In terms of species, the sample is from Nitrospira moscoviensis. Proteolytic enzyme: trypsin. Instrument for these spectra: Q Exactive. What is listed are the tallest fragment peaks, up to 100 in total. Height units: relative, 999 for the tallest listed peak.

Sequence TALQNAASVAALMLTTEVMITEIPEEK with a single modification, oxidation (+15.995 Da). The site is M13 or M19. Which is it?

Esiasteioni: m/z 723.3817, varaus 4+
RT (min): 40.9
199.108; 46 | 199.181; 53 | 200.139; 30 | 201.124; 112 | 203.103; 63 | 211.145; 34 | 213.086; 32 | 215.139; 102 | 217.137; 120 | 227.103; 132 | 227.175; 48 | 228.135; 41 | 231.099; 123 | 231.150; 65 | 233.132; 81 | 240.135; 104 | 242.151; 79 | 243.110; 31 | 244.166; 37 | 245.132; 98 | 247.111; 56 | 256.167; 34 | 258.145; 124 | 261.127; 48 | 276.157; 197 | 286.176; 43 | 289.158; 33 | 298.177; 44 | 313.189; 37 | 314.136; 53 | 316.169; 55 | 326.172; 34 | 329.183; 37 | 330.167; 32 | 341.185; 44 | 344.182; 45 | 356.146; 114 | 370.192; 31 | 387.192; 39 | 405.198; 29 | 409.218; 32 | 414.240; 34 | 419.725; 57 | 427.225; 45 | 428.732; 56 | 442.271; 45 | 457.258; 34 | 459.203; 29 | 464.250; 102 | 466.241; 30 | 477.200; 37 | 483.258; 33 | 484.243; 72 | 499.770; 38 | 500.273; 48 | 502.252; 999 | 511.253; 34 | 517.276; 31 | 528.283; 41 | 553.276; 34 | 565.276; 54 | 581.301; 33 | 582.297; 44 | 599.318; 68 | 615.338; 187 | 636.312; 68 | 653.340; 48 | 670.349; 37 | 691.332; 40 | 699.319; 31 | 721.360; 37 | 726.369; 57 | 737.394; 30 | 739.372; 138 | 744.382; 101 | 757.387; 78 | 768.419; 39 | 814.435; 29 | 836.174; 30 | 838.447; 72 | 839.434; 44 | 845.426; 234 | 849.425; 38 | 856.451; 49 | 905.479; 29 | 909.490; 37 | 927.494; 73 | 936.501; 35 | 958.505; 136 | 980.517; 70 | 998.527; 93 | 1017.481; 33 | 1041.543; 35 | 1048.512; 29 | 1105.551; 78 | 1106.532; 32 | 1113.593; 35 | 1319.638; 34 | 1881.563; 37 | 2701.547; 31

The modification resides on M19; written in full, TALQNAASVAALMLTTEVM[Oxidation]ITEIPEEK. The site that agrees with y9++ at 553.276 and y9+ at 1105.551 is M19 and not M13.

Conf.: 90%
Fragment assignments: 199.108 PE-CO internal, 203.103 y3++, 211.145 IP internal, 213.086 TE-H2O internal, 215.139 LT internal, 217.137 LM-CO internal, 227.103 PE internal, 231.099 TE internal, 233.132 M[Oxidation]I-CO internal, 242.151 LQ internal, 243.110 QN internal, 245.132 LM internal, 247.111 VM[Oxidation] internal, 256.167 AAL internal, 258.145 y2-H2O+, 261.127 M[Oxidation]I internal, 276.157 y2+, 286.176 b3+, 313.189 ALQ internal, 316.169 ALM internal, 326.172 ITE-H2O internal, 329.183 AASV internal, 330.167 TEV internal, 344.182 ITE internal, 356.146 PEE internal, 387.192 y3-H2O+, 405.198 y3+, 414.240 b4+, 477.200 TEVM[Oxidation] internal, 484.243 y4-H2O+, 502.252 y4+, 511.253 b5-NH3+, 528.283 b5+, 553.276 y9++, 581.301 b6-H2O+, 582.297 b6-NH3+, 599.318 b6+, 615.338 y5+, 670.349 b7+, 726.369 y6-H2O+, 739.372 b8-H2O+, 744.382 y6+, 757.387 b8+, 838.447 b9-H2O+, 839.434 b9-NH3+, 845.426 y7+, 856.451 b9+, 909.490 b10-H2O+, 927.494 b10+, 958.505 y8+, 980.517 b11-H2O+, 998.527 b11+, 1041.543 y9-CH4SO+, 1105.551 y9+